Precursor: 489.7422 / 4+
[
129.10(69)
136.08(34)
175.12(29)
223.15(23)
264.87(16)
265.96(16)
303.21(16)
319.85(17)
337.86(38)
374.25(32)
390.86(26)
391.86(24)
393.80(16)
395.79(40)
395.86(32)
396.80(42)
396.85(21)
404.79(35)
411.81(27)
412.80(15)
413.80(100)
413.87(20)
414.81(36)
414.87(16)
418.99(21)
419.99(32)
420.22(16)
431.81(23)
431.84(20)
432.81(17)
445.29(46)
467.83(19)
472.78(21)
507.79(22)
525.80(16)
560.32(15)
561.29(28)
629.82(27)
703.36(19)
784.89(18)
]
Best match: GSDKYFHARGNYDAAKR (firm)
Modified residues: none; Chemical formula: C85H126N28O26; Calculated monoisotopic mass: 1954.9398 Da; Error: -0.1 ppm; Intensity explained: 28%; Cleavages seen: 9 of 16; Neutral mass: 1954.940 Da; Residues the ladder does not order: G1-K4, A8-Y12
Peak labels:
[
129.10(69) "n/a"
136.08(34) "imm(Y)"
175.12(29) "y1"
223.15(23) "y4^2+"
264.87(16) "n/a"
265.96(16) "n/a"
303.21(16) "y2"
319.85(17) "n/a"
337.86(38) "n/a"
374.25(32) "y3"
390.86(26) "n/a"
391.86(24) "n/a"
393.80(16) "n/a"
395.79(40) "n/a"
395.86(32) "n/a"
396.80(42) "n/a"
396.85(21) "n/a"
404.79(35) "n/a"
411.81(27) "n/a"
412.80(15) "n/a"
413.80(100) "n/a"
413.87(20) "n/a"
414.81(36) "n/a"
414.87(16) "n/a"
418.99(21) "n/a"
419.99(32) "n/a"
420.22(16) "y11^3+"
431.81(23) "n/a"
431.84(20) "n/a"
432.81(17) "n/a"
445.29(46) "y4"
467.83(19) "n/a"
472.78(21) "n/a"
507.79(22) "n/a"
525.80(16) "n/a"
560.32(15) "y5"
561.29(28) "y10^2+"
629.82(27) "y11^2+"
703.36(19) "y12^2+"
784.89(18) "y13^2+"
]

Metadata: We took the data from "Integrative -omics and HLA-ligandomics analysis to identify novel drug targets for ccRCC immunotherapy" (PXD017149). Material from Homo sapiens was analysed. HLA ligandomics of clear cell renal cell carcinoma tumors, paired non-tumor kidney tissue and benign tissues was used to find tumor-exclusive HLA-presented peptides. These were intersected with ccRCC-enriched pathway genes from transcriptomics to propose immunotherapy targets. The sample: material: tumor tissue; clinical group: clear cell renal cell carcinoma; extract: HLA class II peptides (Tü39 and L243 immunoprecipitation). Digestion protocol: none (no protease). Instrument = LTQ Orbitrap; fragmentation = HCD.